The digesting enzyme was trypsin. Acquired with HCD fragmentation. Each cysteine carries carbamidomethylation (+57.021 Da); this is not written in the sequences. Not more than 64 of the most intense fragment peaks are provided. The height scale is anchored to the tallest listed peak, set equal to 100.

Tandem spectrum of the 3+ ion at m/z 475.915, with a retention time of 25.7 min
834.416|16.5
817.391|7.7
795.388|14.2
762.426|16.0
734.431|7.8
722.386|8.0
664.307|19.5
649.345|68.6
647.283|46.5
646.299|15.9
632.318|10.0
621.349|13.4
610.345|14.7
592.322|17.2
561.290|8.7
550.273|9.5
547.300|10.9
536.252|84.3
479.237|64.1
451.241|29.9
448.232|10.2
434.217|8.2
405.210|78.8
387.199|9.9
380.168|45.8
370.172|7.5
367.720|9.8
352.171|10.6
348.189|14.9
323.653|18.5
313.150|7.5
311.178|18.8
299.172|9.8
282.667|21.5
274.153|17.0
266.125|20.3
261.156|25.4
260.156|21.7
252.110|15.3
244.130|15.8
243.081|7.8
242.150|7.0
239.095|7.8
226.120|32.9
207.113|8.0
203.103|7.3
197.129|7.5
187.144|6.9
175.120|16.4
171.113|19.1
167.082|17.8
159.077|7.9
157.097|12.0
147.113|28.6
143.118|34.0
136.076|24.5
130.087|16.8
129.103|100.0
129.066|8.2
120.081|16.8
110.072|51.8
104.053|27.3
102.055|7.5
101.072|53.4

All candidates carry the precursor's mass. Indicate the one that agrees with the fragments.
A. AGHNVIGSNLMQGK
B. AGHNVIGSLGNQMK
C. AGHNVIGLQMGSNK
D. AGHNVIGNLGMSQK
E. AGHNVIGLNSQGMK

Final answer: C, AGHNVIGLQMGSNK.

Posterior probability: 99%
Explained peaks: 147.113 -> y1, 261.156 -> y2, 348.189 -> y3, 405.210 -> y4, 536.252 -> y5, 664.307 -> y6, 834.416 -> y8, 129.066 -> b2, 266.125 -> b3, 380.168 -> b4, 479.237 -> b5, 592.322 -> b6, 649.345 -> b7, 762.426 -> b8, 129.103 -> y1-H2O, 130.087 -> y1-NH3, 244.130 -> y2-NH3, 387.199 -> y4-H2O, 646.299 -> y6-H2O, 647.283 -> y6-NH3, 323.653 -> y6-H2O++, 817.391 -> y8-NH3, 632.318 -> b7-NH3, 101.072 -> a2, 352.171 -> a4, 451.241 -> a5, 621.349 -> a7, 734.431 -> a8, 143.118 -> internal-IG-CO, 171.113 -> internal-IG, 242.150 -> internal-LQ, 252.110 -> internal-HN, 299.172 -> internal-GLQ, 104.053 -> imm(M), 110.072 -> imm(H)